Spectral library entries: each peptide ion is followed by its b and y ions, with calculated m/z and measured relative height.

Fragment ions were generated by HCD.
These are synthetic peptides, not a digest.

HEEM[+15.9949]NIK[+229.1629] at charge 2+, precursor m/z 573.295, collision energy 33
267.11 100 b2
376.28 70 y1
396.15 17 b3
489.36 17 y2
603.40 30 y3
750.44 12 y4
879.48 49 y5
1008.52 22 y6

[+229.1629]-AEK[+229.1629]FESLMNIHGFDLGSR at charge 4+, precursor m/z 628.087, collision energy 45
175.12 24 y1
262.15 3 y2
301.21 7 b1
319.17 7 y3
394.26 14 b3^2
430.25 9 b2
432.26 66 y4
444.72 7 y8^2
467.79 15 b4^2
532.31 57 b5^2
547.28 9 y5
575.83 100 b6^2
632.37 59 b7^2
694.35 9 y6
697.89 22 b8^2
751.37 52 y7
754.91 34 b9^2
787.51 2 b3
811.45 2 b10^2
888.43 19 y8
908.49 3 b12^2
934.58 1 b4
1001.52 2 y9
1063.62 3 b5
1115.56 1 y10
1150.65 4 b6
1246.60 1 y11
1263.73 2 b7
1508.82 1 b9

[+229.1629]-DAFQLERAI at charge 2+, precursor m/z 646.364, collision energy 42
132.10 13 y1
203.14 11 y2
345.20 65 b1
359.24 38 y3
416.23 63 b2
488.28 11 y4
545.30 25 b7^2
563.30 81 b3
580.82 4 b8^2
601.37 9 y5
691.36 100 b4
729.43 7 y6
804.45 25 b5
876.49 11 y7
933.49 19 b6
947.53 50 y8